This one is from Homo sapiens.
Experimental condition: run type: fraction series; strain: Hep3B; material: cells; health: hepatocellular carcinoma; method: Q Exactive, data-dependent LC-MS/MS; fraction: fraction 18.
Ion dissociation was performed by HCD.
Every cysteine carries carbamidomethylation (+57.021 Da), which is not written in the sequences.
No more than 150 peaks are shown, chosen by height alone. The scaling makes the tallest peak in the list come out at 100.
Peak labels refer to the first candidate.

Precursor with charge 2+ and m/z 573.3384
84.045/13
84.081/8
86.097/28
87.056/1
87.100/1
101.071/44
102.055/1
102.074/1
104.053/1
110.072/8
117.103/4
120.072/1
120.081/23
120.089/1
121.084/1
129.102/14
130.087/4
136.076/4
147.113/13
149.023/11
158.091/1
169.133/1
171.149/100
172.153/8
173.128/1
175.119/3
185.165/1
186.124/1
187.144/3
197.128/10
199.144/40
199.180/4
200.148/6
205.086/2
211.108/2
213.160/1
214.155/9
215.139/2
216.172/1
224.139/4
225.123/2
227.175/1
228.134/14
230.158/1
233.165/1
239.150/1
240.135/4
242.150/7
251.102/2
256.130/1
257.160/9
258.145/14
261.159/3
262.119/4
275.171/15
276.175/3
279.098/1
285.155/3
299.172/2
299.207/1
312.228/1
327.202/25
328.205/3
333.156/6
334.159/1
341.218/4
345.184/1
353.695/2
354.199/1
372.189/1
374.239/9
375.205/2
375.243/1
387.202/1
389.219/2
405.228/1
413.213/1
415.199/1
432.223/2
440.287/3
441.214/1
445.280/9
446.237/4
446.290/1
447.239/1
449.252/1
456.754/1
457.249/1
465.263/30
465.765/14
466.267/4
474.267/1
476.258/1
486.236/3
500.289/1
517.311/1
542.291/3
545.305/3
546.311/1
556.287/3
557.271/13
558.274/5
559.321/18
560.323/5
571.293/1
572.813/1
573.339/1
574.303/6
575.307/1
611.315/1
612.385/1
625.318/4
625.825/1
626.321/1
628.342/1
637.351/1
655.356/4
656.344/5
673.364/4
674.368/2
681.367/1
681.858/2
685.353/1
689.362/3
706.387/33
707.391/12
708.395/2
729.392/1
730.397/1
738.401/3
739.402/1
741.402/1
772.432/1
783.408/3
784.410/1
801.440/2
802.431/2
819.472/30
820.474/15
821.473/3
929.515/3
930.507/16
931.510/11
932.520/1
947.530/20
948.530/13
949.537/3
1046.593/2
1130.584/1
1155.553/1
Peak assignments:
Q-NH3 immonium 84.045
K-NH3 immonium 84.081
L/I immonium 86.097
N immonium 87.056
L/I immonium 13C 87.100
Q immonium 101.071
Q immonium 13C 102.074
F immonium 120.081
F immonium 13C 121.084
y1-H2O 129.102
y1-NH3 130.087
y1 147.113
a2 171.149
a2 13C 172.153
b2 199.144
b2 13C 200.148
int QL-CO 214.155
int VQ 228.134
int LF-CO 233.165
int QL 242.150
y2-H2O 257.160
y2-NH3 258.145
int LF 261.159
int FN 262.119
y2 275.171
y2 13C 276.175
int NAV 285.155
int AVQ 299.172
a3 299.207
b3 327.202
b3 13C 328.205
int FNA 333.156
int FNA 13C 334.159
int VQL 341.218
y6-NH3++ 345.184
y6++ 353.695
y6++ 13C 354.199
y3 374.239
int LFN 375.205
y3 13C 375.243
int QLF 389.219
int NAVQ 413.213
int FNAV 432.223
b4 440.287
y4 445.280
int LFNA 446.237
int LFNA 13C 447.239
y8++ 474.267
y5-NH3 542.291
y5 559.321
y5 13C 560.323
precursor++ 573.339
y6-NH3 689.362
y6 706.387
y6 13C 707.391
y6 13C2 708.395
b7 772.432
y7 819.472
y7 13C 820.474
y7 13C2 821.473
y8-NH3 930.507
y8-NH3 13C 931.510
y8-NH3 13C2 932.520
y8 947.530
y8 13C 948.530
y8 13C2 949.537
y9 1046.593
What it could be: {"VVQLFNAVQK": "99%"}
PTMs: none
Chemical formula: C53H88N14O14
Share of listed intensity explained: 74%
Bond coverage: 9 of 9
Source protein: RRP15-like protein (RRP15, Q9Y3B9)
Organism: Homo sapiens
Stretches of unproven order: none